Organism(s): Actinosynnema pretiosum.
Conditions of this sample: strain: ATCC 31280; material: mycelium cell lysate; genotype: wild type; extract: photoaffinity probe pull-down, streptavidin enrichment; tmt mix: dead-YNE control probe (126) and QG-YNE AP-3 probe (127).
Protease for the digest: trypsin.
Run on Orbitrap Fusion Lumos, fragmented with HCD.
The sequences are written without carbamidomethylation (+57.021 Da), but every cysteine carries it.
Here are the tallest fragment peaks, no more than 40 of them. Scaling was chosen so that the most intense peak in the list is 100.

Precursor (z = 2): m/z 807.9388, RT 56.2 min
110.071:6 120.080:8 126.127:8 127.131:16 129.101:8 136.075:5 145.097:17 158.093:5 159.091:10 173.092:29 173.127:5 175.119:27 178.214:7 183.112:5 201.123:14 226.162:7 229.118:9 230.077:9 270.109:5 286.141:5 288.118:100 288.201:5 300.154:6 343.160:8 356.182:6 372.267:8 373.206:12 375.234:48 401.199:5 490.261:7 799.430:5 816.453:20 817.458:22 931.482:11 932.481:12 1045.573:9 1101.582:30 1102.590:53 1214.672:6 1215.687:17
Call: TADLIGIDNLVDSLR
Reliability: firm
PTMs: none; Formula: C69H119N19O25; Theoretical neutral mass: 1613.8625 Da; Error: +0.4 ppm; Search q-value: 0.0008; Measured neutral mass: 1613.863 Da
Interpreted peaks:
110.071 6 ?
120.080 8 ?
126.127 8 ?
127.131 16 ?
129.101 8 ?
136.075 5 ?
145.097 17 a2
158.093 5 y1-NH3
159.091 10 ?
173.092 29 b2
173.127 5 internal SL-CO
175.119 27 y1
178.214 7 ?
183.112 5 internal SL-H2O
201.123 14 internal SL
226.162 7 ?
229.118 9 internal DL
230.077 9 internal DN
270.109 5 b3-H2O
286.141 5 internal GID
288.118 100 b3
288.201 5 y2
300.154 6 internal ADL
343.160 8 internal IDN
356.182 6 ?
372.267 8 ?
373.206 12 a4
375.234 48 y3
401.199 5 b4
490.261 7 y4
799.430 5 ?
816.453 20 y7
817.458 22 ?
931.482 11 y8
932.481 12 y8 M+1
1045.573 9 ?
1101.582 30 y10
1102.590 53 ?
1214.672 6 y11
1215.687 17 ?